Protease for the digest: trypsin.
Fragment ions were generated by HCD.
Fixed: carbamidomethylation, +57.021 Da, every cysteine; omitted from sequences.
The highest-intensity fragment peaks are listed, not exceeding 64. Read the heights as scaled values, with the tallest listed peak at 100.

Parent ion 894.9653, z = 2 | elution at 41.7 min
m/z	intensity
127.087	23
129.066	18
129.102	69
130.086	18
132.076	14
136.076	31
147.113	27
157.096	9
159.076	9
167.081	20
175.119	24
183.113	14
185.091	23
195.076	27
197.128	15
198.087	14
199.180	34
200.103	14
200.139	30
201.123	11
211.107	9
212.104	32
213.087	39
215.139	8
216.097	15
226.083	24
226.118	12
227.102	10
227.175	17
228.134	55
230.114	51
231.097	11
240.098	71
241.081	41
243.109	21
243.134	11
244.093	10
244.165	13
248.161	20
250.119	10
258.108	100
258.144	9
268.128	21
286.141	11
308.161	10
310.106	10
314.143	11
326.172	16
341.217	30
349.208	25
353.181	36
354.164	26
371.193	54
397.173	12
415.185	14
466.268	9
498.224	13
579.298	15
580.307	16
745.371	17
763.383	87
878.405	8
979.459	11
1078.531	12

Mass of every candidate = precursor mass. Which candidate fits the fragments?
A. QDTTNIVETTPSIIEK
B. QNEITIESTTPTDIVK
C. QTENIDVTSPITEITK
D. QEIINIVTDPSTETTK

(D)
The matched b and y ions number 2 for A, 2 for B, 3 for C and 10 for D.

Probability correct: 99%
Matched peaks: 258.108 b2, 763.383 y7, 240.098 b2-H2O, 129.102 y1-H2O, 228.134 int IN, 371.193 b3, 230.114 a2, 241.081 b2-NH3, 213.087 int DP, 353.181 b3-H2O, 199.180 int II-CO, 200.139 int IN-CO, 341.217 int IIN, 147.113 y1, 354.164 b3-NH3, 349.208 y3, 185.091 int PS, 268.128 int PST-H2O, 167.081 int PS-H2O, 248.161 y2, 130.086 y1-NH3, 745.371 y7-H2O, 227.175 int II, 580.307 b5-H2O, 579.298 y5, 183.113 int VT-H2O, 415.185 int PSTE, 1078.531 y10, 243.134 int EI, 201.123 int VT, 286.141 int PST, 979.459 y9, 231.097 int TE, 466.268 b4-H2O, 157.096 int PS-CO, 215.139 int EI-CO, 878.405 y8